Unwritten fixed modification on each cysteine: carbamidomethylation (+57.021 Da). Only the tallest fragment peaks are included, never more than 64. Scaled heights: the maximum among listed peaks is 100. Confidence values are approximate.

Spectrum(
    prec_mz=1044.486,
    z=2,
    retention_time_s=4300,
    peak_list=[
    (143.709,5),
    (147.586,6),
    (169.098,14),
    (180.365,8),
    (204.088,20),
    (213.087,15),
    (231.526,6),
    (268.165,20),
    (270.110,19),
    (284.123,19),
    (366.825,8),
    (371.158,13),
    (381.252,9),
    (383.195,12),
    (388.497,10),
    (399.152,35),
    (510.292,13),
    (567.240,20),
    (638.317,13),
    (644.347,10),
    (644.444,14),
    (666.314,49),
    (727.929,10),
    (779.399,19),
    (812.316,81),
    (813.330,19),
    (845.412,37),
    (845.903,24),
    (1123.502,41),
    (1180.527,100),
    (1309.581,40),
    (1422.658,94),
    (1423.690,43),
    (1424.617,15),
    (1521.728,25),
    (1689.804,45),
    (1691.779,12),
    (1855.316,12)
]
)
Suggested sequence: DPGEPAVLEGPTLPCCYGR (near certain)
Modified residues: only the fixed ones
Formula: C89H138N24O30S2
Share of listed intensity explained: 75%
Cleavages seen: 9 of 18
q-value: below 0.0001
Observed mass: 2086.957 Da
Identified fragments:
- int PA, 169.098
- b2, 213.087
- int PAV, 268.165
- b3, 270.110
- int PGE, 284.123
- a4, 371.158
- int PAVL, 381.252
- b4, 399.152
- int PAVLE, 510.292
- b6, 567.240
- a7, 638.317
- b7, 666.314
- b8, 779.399
- y6, 812.316
- y15²⁺, 845.412
- y9, 1123.502
- y10, 1180.527
- y11, 1309.581
- y12, 1422.658
- y13, 1521.728
- y15, 1689.804

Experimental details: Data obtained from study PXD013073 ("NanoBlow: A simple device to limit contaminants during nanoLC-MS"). The material is from Mus musculus. Whole mouse brain lysed in SDC, reduced/alkylated, trypsin digested, HLB-SPE cleanup; Easy-nLC 1000 with 7 cm C18-AQ column, 12 or 120 min gradients, Q Exactive positive mode, top-15 DDA HCD. Sample conditions: material: brain tryptic digest; dose: 100 ng peptide injected. Proteins were proteolysed with trypsin. Note that the data were acquired on Q Exactive with HCD fragmentation.